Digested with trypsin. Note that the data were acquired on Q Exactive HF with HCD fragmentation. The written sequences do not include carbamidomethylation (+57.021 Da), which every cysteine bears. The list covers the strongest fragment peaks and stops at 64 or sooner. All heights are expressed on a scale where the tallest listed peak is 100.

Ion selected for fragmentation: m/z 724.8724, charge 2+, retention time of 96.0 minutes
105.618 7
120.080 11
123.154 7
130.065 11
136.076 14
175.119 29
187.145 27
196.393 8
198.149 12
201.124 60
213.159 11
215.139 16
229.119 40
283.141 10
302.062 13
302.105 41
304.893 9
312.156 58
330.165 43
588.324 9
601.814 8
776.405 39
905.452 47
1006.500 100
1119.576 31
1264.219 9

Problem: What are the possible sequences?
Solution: DLTLTESTNWLR
ID confidence: 0.99

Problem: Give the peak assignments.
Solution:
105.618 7 unknown
120.080 11 unknown
123.154 7 unknown
130.065 11 unknown
136.076 14 unknown
175.119 29 y_1+
187.145 27 LT-CO internal
196.393 8 unknown
198.149 12 unknown
201.124 60 a_2+
213.159 11 unknown
215.139 16 LT internal
229.119 40 b_2+
283.141 10 unknown
302.062 13 unknown
302.105 41 unknown
304.893 9 unknown
312.156 58 b_3-H2O+
330.165 43 b_3+
588.324 9 y_4+
601.814 8 y_10-H2O++
776.405 39 y_6+
905.452 47 y_7+
1006.500 100 y_8+
1119.576 31 y_9+
1264.219 9 unknown

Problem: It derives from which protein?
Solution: dextransucrase (BSQ49_11535, A0A3S6QRM1, Liquorilactobacillus hordei), residues 313 to 324.

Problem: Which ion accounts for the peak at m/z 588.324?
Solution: Ion: y_4+. m/z: 588.324. Corresponds to the last 4 residues (NWLR), charge 1+.

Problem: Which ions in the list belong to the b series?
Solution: b2 and b3.